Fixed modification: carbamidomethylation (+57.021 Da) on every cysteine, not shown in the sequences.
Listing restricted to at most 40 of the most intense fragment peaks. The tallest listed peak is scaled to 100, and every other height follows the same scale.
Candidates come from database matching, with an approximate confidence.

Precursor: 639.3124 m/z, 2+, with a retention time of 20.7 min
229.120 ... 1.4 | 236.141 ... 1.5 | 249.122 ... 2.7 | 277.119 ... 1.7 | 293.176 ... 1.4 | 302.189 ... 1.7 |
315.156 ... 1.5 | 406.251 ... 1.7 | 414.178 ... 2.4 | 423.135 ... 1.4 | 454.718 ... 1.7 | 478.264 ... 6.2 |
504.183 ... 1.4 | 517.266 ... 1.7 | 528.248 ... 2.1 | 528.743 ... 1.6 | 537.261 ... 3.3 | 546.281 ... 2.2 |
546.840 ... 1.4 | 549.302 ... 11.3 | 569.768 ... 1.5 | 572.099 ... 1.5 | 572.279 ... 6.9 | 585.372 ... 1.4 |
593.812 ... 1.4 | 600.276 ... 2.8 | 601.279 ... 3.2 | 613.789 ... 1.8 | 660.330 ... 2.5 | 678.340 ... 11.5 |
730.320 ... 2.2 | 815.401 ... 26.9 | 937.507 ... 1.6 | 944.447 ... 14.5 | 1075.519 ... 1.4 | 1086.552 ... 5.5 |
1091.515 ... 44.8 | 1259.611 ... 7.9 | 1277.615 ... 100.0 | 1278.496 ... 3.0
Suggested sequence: SVFEHEATTTR
Conf.: 99%
PTMs: none; Formula: C54H84N16O20; Monoisotopic mass: 1276.6048 Da; Share of listed intensity explained: 79%; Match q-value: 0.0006; From protein: ABC transporter-associated protein SufB (sufB, A0A0H3C9H3); Peptide ends: one end was not made by the enzyme
Peaks accounted for:
478.264	y4
549.302	y5
678.340	y6
815.401	y7
944.447	y8
1091.515	y9
600.276	b5
660.330	y6-H2O
537.261	y9-H2O++
1277.615	parent
249.122	internal FE-CO
277.119	internal FE
414.178	internal FEH

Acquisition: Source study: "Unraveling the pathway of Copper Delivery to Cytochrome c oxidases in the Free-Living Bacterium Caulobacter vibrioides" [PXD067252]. This one is from Caulobacter vibrioides NA1000. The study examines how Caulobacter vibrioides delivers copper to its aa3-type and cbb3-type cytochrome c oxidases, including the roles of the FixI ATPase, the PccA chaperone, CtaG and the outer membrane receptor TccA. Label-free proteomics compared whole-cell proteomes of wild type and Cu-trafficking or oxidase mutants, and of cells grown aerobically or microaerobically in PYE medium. Conditions of this sample: strain: NA1000; material: whole cells. The digestion used trypsin. Note that the instrument was timsTOF Pro.